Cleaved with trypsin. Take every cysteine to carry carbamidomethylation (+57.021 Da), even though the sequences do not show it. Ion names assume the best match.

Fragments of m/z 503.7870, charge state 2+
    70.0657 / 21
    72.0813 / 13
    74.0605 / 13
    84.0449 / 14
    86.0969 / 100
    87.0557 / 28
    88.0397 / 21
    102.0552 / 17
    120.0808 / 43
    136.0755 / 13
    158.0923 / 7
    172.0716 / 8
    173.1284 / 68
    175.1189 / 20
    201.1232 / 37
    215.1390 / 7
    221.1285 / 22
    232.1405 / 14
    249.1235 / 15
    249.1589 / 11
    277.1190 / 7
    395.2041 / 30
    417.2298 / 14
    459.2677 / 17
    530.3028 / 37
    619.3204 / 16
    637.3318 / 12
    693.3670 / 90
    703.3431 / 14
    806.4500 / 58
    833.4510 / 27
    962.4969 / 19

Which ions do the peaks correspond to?
175.1189 → y1
232.1405 → y2
459.2677 → y4
530.3028 → y5
693.3670 → y6
806.4500 → y7
201.1232 → b2
158.0923 → y1-NH3
173.1284 → a2
172.0716 → int(NG)
86.0969 → immonium L/I
87.0557 → immonium N
136.0755 → immonium Y

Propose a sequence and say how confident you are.
* SIIYALNGR, 99%